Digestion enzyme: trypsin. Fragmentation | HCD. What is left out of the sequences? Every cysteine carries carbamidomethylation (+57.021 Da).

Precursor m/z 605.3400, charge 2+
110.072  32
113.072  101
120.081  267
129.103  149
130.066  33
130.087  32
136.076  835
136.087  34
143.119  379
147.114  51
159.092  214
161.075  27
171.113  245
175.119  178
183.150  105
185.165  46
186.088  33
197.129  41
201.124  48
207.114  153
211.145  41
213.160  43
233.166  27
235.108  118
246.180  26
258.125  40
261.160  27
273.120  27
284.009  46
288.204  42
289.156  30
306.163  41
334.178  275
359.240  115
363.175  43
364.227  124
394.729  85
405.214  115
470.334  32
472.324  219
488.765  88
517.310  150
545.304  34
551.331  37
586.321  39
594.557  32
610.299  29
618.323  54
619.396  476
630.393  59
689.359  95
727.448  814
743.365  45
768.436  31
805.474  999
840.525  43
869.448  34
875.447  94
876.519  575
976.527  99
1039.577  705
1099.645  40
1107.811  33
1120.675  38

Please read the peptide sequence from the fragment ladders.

With a charge of 2+, the precursor at m/z 605.3400 amounts to 1208.665 Da as a neutral molecule.

y ladder as read from the C-terminus, with water plus a proton (19.018) as the base:
y1 175.119: +156.101 = R
y2 288.204: +113.085 = L/I
y3 359.240: +71.036 = A
y4 472.324: +113.084 = L/I
y5 619.396: +147.072 = F
y6 805.474: +186.078 = W
y7 876.519: +71.045 = A
y8 1039.577: +163.058 = Y
MH+ - last y ion: 170.10 = perhaps A + V, or G + L/I (order unknown)

b ions: N-terminus first, starting mass one proton (1.007):
b2 171.113: +170.106 = perhaps A + V, or G + L/I (order unknown)
b3 334.178: +163.065 = Y
b4 405.214: +71.036 = A

These steps get as far as {170.106}YAWFLALR, leaving the gaps open. I and L are not distinguished.

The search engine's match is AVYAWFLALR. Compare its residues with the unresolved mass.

The gap of 170.106 is AV, calculated 170.106.
Calculated mass 1208.671 Da; observed 1208.665 Da.

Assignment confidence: firm, 99%
Fragment ions:
mz,ion
120.081,F immonium
136.076,Y immonium
143.119,a2+
159.092,W immonium
171.113,b2+
175.119,y1+
207.114,internal-YA-CO
233.166,internal-FL-CO
235.108,internal-YA
258.125,internal-AW
261.160,internal-FL
288.204,y2+
334.178,b3+
359.240,y3+
394.729,y6-NH3++
405.214,b4+
472.324,y4+
619.396,y5+
805.474,y6+
876.519,y7+
1039.577,y8+